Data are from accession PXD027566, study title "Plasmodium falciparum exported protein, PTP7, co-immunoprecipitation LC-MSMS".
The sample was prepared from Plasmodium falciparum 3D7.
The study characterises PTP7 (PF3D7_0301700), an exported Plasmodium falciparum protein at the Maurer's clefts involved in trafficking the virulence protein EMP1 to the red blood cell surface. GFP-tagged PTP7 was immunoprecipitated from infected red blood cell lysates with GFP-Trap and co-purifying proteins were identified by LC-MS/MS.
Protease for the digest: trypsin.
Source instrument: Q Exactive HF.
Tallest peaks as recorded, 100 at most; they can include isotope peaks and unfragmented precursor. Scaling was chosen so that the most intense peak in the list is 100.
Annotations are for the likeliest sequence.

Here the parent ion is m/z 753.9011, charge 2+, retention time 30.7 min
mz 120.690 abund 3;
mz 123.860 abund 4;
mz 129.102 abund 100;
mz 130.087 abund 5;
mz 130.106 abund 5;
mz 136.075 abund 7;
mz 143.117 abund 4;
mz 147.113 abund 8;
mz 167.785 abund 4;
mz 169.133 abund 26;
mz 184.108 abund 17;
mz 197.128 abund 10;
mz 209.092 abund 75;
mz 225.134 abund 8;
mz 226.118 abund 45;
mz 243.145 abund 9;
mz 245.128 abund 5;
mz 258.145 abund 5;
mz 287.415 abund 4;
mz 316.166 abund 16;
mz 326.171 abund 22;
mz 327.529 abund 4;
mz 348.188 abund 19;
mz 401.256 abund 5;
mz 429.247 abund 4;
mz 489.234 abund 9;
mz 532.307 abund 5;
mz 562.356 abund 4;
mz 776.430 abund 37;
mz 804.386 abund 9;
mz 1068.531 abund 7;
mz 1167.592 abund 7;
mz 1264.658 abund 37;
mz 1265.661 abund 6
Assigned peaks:
* 129.10 = y1-H2O
* 226.12 = b2-NH3
* 776.43 = y7
* 1264.66 = y11
* 326.17 = int(PVE)
* 348.19 = y3
* 316.17 = int(PFA)
* 243.15 = b2
* 489.23 = int(PVEY)
* 147.11 = y1
* 225.13 = b2-H2O
* 1068.53 = y9
* 136.08 = imm(Y)
* 1167.59 = y10
* 1265.66 = y11 iso1
* 532.31 = y5
* 130.11 = y1-H2O iso1
* 130.09 = y1-NH3
* 429.25 = int(PFAI)
Candidate sequences:
- NKPVEYPFAISNK	confident, 99%
PTMs: none
Precursor error: -0.1 ppm
Cleavages seen: 7 of 12
Protein: ATP synthase-associated protein, putative (PF3D7_1142800, Q8IHT7)